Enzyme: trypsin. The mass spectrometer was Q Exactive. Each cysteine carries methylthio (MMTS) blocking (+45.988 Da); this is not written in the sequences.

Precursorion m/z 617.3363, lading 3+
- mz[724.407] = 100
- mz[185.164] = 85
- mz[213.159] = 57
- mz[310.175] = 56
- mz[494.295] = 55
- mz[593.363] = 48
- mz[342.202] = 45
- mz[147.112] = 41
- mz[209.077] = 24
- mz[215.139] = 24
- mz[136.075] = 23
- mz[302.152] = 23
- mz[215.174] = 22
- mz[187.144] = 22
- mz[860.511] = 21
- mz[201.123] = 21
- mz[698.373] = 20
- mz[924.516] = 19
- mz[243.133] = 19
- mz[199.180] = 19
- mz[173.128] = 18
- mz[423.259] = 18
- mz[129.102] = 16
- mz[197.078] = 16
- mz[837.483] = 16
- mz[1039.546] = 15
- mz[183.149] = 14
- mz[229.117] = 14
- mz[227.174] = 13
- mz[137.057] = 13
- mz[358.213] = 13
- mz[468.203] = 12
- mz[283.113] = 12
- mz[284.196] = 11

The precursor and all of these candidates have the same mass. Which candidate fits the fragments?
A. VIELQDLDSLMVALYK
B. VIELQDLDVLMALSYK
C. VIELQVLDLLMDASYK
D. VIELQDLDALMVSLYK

The peptide is VIELQDLDSLMVALYK (A).

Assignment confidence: confident
Matched peaks: [(724.41, "y6"), (185.16, "a2"), (213.16, "b2"), (310.18, "y2"), (494.30, "y4"), (593.36, "y5"), (342.20, "b3"), (147.11, "y1"), (215.14, "int(IE-CO)"), (136.08, "Imm-Y"), (302.15, "int(MVA)"), (201.12, "int(SL)"), (698.37, "b6"), (924.52, "y8"), (243.13, "int(IE)"), (173.13, "int(SL-CO)"), (423.26, "y3"), (129.10, "y1-H2O"), (837.48, "y7"), (1039.55, "y9"), (229.12, "int(DL)"), (284.20, "int(VAL)")]